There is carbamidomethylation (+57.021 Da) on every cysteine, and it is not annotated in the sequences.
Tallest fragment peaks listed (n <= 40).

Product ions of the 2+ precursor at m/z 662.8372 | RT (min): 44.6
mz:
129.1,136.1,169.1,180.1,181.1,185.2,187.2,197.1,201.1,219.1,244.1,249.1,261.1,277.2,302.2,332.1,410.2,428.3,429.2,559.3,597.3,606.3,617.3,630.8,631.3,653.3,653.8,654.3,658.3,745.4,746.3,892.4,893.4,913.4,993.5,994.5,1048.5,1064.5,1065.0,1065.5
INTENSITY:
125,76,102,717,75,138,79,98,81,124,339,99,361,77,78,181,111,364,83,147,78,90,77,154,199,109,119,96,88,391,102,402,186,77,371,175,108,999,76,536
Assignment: IMSTFSVMPSPK [0.98]
Molecular formula: C59H97N13O17S2; Calculated mass: 1323.6567 Da; Precursor error: +2.4 ppm; Matched intensity: 43%; Backbone bonds with an ion: 9 of 11
What each peak is: 129.1 is y1-H2O, 244.1 is y2, 332.1 is b3, 410.2 is y4-H2O, 428.3 is y4, 429.2 is y4 isotope, 559.3 is y5, 597.3 is y11-H2O^2, 606.3 is y11^2, 653.8 is precursor-H2O^2, 658.3 is y6, 745.4 is y7, 746.3 is y7 isotope, 892.4 is y8, 893.4 is y8 isotope, 993.5 is y9, 994.5 is b9

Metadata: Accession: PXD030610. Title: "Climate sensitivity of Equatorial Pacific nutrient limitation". Experimental condition: organism: marine plankton community; material: filtered near-surface seawater particles. Proteolysis was carried out with trypsin. MS instrument: Orbitrap Fusion | fragmentation: HCD. MS2 resolution: low (0.5 m/z tolerance).